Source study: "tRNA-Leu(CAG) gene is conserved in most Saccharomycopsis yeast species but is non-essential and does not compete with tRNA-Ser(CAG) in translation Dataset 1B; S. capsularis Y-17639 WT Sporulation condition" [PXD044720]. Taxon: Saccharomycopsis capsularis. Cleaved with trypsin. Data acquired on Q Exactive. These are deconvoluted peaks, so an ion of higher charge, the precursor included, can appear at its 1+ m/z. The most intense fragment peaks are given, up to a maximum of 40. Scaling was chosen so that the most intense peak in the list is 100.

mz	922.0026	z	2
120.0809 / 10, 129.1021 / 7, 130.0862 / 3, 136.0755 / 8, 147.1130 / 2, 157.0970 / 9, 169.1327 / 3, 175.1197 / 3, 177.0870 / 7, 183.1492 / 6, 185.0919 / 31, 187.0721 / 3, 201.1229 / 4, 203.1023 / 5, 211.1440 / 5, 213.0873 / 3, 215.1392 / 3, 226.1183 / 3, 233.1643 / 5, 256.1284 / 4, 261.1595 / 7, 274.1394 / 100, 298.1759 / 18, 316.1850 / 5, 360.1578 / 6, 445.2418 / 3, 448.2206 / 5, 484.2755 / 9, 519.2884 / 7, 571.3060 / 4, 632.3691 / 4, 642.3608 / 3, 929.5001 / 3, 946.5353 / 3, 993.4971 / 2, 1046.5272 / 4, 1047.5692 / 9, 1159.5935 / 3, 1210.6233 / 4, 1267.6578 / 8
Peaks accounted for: 120.0809 = F immonium; 136.0755 = Y immonium; 175.1197 = y1; 185.0919 = b2-H2O; 203.1023 = b2; 298.1759 = b3-H2O; 316.1850 = b3; 445.2418 = b4-H2O; 519.2884 = y5; 632.3691 = y6; 929.5001 = y9-NH3; 946.5353 = y9; 1047.5692 = y10; 1210.6233 = y11; 1267.6578 = y12
Possible peptides: {"TTIFLGYTSNLISSGLR": 0.99}
PTMs: none
Explained intensity: 36%
Cleavages seen: 9 of 16
Neutral mass: 1841.991 Da